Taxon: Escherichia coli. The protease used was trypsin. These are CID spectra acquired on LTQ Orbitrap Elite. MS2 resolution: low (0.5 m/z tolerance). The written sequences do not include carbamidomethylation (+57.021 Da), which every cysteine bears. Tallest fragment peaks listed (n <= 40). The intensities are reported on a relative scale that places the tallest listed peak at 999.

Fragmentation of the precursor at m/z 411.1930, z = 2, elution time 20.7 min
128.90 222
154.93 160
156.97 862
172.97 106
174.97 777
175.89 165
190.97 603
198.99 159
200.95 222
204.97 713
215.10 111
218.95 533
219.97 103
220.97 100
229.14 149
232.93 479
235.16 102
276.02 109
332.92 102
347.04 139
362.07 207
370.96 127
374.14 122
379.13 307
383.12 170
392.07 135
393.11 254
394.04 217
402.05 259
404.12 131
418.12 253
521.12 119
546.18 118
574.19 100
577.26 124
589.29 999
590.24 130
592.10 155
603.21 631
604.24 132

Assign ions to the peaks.
- y1-H2O, 156.97
- y1, 174.97
- y5, 603.21
- a2, 190.97
- b2, 218.95
- parent-H2O++, 402.05
- y3, 418.12
- b2-H2O, 200.95
- y5 isotope, 604.24
- b4, 404.12
- y4, 546.18
- b3, 276.02

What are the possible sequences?
1. M(+15.99)AGQGWR - very high

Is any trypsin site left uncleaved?
No missed cleavages.

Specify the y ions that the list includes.
y1, y3, y4 and y5.

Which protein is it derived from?
Acyl-coenzyme A dehydrogenase (fadE, Q8X7R2), residues 358 to 364.